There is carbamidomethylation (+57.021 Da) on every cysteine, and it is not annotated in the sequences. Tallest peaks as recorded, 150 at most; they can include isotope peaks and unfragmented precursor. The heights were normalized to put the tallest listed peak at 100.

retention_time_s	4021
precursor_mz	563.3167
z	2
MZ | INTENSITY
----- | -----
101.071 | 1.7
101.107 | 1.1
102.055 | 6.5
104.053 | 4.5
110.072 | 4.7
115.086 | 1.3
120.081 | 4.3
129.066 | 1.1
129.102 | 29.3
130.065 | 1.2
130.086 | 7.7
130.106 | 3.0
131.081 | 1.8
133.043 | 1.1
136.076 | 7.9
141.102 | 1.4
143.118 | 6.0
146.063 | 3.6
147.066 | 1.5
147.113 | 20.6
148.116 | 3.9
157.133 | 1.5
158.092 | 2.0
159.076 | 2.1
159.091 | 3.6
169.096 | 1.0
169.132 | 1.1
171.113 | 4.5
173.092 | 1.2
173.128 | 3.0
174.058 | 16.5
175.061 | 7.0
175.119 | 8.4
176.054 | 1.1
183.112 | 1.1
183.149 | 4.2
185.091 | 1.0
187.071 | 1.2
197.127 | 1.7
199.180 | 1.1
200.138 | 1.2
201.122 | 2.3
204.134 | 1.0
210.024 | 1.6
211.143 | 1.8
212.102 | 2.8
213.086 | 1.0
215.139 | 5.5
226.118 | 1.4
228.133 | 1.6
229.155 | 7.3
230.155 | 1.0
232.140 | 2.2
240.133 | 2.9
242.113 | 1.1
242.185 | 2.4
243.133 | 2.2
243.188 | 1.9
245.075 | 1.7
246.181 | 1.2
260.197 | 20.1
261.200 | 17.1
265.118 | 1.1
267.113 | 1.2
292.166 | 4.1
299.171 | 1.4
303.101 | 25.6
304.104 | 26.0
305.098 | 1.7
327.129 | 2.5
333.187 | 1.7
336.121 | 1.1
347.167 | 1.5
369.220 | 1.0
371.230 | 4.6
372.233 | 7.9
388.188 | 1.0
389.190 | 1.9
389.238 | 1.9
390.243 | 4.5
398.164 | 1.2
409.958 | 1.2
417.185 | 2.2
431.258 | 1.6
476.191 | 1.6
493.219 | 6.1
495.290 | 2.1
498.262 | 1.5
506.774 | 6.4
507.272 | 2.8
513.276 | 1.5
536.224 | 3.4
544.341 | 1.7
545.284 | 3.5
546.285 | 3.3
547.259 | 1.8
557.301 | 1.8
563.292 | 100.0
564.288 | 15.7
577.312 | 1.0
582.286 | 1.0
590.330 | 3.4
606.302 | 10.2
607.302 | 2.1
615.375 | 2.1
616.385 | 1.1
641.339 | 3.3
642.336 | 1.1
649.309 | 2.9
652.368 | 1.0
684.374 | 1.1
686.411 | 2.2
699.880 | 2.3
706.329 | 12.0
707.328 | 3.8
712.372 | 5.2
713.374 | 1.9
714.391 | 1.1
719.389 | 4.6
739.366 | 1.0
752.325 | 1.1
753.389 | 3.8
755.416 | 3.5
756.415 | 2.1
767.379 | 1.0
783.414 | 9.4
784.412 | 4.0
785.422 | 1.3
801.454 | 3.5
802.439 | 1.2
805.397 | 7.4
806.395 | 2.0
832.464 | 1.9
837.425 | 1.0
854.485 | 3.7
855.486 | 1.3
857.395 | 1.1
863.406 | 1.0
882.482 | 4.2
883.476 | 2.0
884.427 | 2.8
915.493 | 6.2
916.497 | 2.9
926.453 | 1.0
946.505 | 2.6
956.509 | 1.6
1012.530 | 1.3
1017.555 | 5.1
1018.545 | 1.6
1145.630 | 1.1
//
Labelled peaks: 101.107 [immonium K], 129.102 [y1-H2O], 130.086 [y1-NH3], 130.106 [y1-H2O 13C], 147.113 [y1], 148.116 [y1 13C], 183.149 [a2], 211.143 [b2], 229.155 [y2-NH3], 246.181 [y2], 431.258 [y4], 498.262 [y10-NH3^2], 506.774 [y10^2], 507.272 [y10^2 13C], 544.341 [y5], 582.286 [b6], 615.375 [y6], 686.411 [y7], 801.454 [y8], 863.406 [b9-NH3], 915.493 [y9], 916.497 [y9 13C], 1012.530 [y10]
Sequences that fit:
#1 LPNDAALNAVK, 99%
Precursor error: -0.1 ppm; Matched intensity: 17%; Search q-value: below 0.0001; Stretches of unproven order: N8-A9

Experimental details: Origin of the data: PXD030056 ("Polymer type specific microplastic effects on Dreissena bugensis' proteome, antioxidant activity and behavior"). This sample is of Dreissena rostriformis bugensis origin. Sample conditions: material: digestive gland. Protease used: trypsin. Run on Q Exactive HF-X.